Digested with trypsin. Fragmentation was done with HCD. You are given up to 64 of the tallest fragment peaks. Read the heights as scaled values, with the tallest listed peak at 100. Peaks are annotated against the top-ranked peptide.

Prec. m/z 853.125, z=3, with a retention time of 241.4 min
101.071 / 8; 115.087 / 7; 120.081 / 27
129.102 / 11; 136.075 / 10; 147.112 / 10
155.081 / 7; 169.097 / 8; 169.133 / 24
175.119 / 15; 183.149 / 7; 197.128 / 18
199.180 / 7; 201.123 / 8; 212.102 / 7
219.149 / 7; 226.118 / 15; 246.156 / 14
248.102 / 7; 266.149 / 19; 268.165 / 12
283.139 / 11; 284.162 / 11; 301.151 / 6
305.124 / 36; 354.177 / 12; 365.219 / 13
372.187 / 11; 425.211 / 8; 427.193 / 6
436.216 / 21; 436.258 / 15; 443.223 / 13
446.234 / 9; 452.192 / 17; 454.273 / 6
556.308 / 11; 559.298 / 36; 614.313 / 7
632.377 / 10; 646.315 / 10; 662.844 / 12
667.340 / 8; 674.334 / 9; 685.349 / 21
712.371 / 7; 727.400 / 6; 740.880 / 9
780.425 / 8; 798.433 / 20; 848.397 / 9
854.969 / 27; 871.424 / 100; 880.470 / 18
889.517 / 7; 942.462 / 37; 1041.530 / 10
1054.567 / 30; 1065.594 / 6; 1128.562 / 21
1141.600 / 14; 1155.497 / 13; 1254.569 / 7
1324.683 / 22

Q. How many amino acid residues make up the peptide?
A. Its length is 27 residues.

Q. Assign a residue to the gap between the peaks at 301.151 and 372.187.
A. The difference is 71.036, which corresponds to alanine (A), residue mass 71.037.

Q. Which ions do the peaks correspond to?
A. immonium Q 101.071, a2 115.087, int GP 155.081, int PA 169.097, int PV-CO 169.133, y1 175.119, int PV 197.128, int PQ 226.118, y2 246.156, int PAP 266.149, int PLG 268.165, b4-H2O 283.139, int PVS 284.162, b4 301.151, b5-H2O 354.177, int PLGP 365.219, b5 372.187, b6-H2O 425.211, y8^2 436.216, b6 443.223, y4 446.234, b7 556.308, y12^2 614.313, y6 646.315, y13^2 662.844, b8-H2O 667.340, b8 685.349, b9-H2O 780.425, b9 798.433, y8 871.424, y18^2 880.470, y9 942.462, y10 1041.530, b12 1065.594, y11 1128.562, y13 1324.683

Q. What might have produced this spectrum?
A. AAASAALELPLGPAPVSVAPQAEAEAR [99%]

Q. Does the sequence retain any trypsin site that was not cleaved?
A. No site was missed.

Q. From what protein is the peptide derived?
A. SCAN domain-containing protein 1 (SCAND1, P57086), residues 66 to 92.

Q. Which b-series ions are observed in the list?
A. b4, b5, b6, b7, b8, b9 and b12.

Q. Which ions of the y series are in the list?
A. y1, y2, y4, y6, y8, y9, y10, y11, y12, y13 and y18.